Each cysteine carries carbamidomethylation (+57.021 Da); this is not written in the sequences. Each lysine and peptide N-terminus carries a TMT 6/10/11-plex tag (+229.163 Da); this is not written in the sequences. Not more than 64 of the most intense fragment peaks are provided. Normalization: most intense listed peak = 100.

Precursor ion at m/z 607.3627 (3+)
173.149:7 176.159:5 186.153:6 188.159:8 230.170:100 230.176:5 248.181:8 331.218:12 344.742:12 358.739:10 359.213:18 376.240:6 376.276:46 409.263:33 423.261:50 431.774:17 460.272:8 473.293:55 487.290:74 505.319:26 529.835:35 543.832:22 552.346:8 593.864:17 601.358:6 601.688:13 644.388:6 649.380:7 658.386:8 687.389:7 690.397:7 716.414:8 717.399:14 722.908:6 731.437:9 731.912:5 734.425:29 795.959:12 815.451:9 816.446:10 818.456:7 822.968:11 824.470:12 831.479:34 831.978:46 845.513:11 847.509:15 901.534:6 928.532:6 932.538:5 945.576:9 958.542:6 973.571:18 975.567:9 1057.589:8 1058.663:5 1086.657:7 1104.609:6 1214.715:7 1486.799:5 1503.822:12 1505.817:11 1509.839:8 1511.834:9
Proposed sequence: EKEQLQTEK
Assignment confidence: 99%
Other contenders: none
Theoretical neutral mass: 1819.0660 Da; Error: +0.2 ppm; Share of listed intensity explained: 54%; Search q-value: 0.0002; Protein: Calcium-binding and coiled-coil domain-containing protein 1 (Calcoco1, Q66HR5)
Peaks accounted for: 230.17: tag ion | 331.22: a1 | 358.74: b2^2+ | 359.21: b1 | 376.28: y1 | 423.26: b3^2+ | 487.29: b4^2+ | 505.32: y2 | 543.83: b5^2+ | 601.36: prec-H2O^3+ | 601.69: prec-NH3^3+ | 649.38: b7-H2O^2+ | 658.39: b7^2+ | 716.41: y4-H2O | 717.40: y4-NH3 | 722.91: b8^2+ | 731.44: y8^2+ | 734.43: y4 | 845.51: b3 | 847.51: y5 | 945.58: a4 | 958.54: y6-NH3 | 973.57: b4 | 975.57: y6 | 1058.66: a5 | 1086.66: b5 | 1104.61: y7 | 1214.72: b6

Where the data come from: Source organism: Rattus norvegicus. Experimental condition: material: whole brain. Digestion was done with trypsin. MS instrument: Orbitrap Fusion | fragmentation: HCD.